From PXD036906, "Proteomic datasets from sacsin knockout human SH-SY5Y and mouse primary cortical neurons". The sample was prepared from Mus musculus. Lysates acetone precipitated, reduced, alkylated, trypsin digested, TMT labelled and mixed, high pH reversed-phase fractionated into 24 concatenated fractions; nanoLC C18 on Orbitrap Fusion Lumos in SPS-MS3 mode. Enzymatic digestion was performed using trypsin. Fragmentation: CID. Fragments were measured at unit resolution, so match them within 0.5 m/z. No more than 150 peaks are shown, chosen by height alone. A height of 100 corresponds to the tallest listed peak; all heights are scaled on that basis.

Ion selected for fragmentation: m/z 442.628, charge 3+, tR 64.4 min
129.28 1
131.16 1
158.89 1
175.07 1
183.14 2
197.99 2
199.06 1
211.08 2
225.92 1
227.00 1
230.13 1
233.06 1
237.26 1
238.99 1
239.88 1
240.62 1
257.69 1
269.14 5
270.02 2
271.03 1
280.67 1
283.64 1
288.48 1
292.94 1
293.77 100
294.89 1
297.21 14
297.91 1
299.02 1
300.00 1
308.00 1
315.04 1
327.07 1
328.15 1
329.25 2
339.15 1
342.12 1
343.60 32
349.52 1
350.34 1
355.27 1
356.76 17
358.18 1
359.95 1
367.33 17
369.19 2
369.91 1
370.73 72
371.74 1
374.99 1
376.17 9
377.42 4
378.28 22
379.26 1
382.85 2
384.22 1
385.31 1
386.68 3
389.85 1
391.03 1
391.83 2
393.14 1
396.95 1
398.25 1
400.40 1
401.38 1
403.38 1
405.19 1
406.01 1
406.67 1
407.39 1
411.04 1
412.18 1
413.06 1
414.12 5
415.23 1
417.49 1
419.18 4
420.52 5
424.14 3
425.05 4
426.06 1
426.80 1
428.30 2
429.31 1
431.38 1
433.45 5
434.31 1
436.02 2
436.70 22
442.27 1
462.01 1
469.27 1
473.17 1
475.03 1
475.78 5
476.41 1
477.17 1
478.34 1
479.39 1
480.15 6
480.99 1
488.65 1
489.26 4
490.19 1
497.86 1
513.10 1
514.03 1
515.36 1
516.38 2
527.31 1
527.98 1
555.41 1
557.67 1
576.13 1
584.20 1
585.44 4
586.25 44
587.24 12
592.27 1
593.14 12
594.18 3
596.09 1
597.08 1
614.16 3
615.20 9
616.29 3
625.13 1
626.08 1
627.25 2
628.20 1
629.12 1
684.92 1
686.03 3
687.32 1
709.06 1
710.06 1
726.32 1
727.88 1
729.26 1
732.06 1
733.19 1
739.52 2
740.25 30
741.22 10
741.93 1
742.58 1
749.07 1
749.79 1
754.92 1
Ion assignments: 376.17 y1, 489.26 y2, 586.25 y3, 293.77 y3²⁺, 367.33 y4²⁺, 480.15 b2, 593.14 b3, 297.21 b3²⁺, 740.25 b4, 370.73 b4²⁺, 419.18 b5²⁺, 475.78 b6²⁺, 436.70 prec-H2O³⁺, 480.99 b2+i, 490.19 y2+i, 587.24 y3+i, 594.18 b3+i, 741.22 b4+i
Putative IDs:
1. [TMT6plex]-LHLFPLK[TMT6plex] (almost certain)
PTMs: a TMT 6/10/11-plex tag on the N-terminus and a TMT 6/10/11-plex tag on K7 | Calculated monoisotopic mass: 1324.8637 Da | Share of listed intensity explained: 63% | Backbone bonds with an ion: 5 of 6 | Protein: Capping protein, Arp2/3 and myosin-I linker protein 3 (Carmil3, Q3UFQ8) | Precursor neutral mass: 1324.862 Da